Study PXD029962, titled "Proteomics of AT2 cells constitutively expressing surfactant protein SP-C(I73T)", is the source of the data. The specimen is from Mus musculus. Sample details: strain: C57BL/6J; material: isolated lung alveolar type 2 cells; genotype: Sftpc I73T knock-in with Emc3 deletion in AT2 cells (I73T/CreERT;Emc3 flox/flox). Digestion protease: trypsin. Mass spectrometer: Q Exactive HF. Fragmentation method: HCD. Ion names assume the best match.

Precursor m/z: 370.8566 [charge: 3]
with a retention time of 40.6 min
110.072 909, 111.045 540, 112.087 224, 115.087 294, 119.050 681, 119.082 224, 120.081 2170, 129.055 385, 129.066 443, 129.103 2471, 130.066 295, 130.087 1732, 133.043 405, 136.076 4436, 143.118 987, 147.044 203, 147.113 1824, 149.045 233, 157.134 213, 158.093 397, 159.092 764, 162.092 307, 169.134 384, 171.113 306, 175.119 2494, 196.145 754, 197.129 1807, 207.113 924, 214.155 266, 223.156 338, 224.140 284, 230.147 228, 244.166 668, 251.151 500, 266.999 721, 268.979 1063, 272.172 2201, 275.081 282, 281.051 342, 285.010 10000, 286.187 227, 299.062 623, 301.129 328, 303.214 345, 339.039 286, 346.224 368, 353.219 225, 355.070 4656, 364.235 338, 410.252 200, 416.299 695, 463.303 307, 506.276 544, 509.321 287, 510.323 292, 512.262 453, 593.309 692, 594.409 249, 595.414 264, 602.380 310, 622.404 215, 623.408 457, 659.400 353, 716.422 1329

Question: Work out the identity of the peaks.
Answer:
112.087: immonium R-NH3
133.043: immonium C(cam)
136.076: immonium Y
158.093: y1-NH3
159.092: immonium W
175.119: y1
207.113: a2
275.081: internal-C[Carbamidomethyl]GG
286.187: y2-NH3
301.129: internal-GGW
303.214: y2
416.299: y3
602.380: y4
659.400: y5
716.422: y6

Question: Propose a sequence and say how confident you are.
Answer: YAC[Carbamidomethyl]GGWLKR
Probability: 99%

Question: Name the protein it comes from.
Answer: Neprilysin (Mme, Q61391), residues 86 to 94.

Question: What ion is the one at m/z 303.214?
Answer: The m/z 303.214 peak is y2, meaning the last 2 residues (KR), charge 1+.

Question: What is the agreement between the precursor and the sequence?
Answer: The theoretical m/z is 370.8553, which gives an error of +3.5 ppm.